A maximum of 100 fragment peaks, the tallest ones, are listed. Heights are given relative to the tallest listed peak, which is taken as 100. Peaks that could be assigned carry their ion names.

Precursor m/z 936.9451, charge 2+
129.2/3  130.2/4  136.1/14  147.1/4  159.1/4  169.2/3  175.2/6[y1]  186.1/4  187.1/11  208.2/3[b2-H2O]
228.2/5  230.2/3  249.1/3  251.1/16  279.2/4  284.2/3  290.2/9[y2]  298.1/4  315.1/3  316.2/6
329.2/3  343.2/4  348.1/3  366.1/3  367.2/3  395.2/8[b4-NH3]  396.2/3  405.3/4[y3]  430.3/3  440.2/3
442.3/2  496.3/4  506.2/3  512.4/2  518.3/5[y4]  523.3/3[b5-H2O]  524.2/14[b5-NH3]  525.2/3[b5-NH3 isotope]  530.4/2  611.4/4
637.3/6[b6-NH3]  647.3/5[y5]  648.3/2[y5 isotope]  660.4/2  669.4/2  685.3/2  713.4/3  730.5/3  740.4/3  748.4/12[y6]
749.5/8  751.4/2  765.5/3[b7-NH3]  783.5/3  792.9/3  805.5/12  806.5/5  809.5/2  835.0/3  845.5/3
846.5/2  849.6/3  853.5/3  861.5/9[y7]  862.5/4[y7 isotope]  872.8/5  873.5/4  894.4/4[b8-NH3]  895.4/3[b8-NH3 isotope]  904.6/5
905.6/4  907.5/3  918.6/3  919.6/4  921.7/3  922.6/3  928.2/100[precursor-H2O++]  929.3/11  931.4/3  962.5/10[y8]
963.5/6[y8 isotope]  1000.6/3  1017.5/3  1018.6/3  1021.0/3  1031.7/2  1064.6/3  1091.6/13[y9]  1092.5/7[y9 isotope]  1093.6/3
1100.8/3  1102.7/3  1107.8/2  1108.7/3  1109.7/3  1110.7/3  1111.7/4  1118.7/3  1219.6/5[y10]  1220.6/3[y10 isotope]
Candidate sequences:
- QPGEELQETLTELDDR: confident, 99%
Molecular formula: C77H125N21O33
Monoisotopic mass: 1871.8749 Da
Precursor error: +0.4 ppm
Bonds covered: 10 of 15
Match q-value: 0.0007
Neutral mass: 1871.876 Da
Order not fixed by the main ion series: Q1-L6

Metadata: The sample was digested using trypsin. The instrument in this experiment was Orbitrap Fusion; ions were fragmented by HCD. The fragment scans are low resolution (about ±0.5 m/z).